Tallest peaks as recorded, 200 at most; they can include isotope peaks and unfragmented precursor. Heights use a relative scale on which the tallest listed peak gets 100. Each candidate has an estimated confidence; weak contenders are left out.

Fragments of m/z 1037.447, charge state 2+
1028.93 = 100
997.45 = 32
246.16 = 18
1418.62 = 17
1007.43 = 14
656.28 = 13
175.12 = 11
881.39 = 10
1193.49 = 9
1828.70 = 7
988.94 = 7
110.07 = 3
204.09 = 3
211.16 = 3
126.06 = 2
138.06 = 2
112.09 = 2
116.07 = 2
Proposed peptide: RVNC[Methylthio]HPQPGATQQSC[Methylthio]EAR
Confidence: 60%
What each peak is:
ion	m/z
imm H	110.07
imm R-NH3	112.09
y1	175.12
y2	246.16
b5	656.28
b7	881.39
precursor-NH3(2+)	1028.93
y13	1418.62

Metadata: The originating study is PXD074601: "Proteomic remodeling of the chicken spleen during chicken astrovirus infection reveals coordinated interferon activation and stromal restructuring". Sample source (organism): Gallus gallus. Sample details: strain: specific-pathogen-free White Leghorn; material: spleen; time: 4 days post-infection. Digestion protease: trypsin. Instrument used: Q Exactive.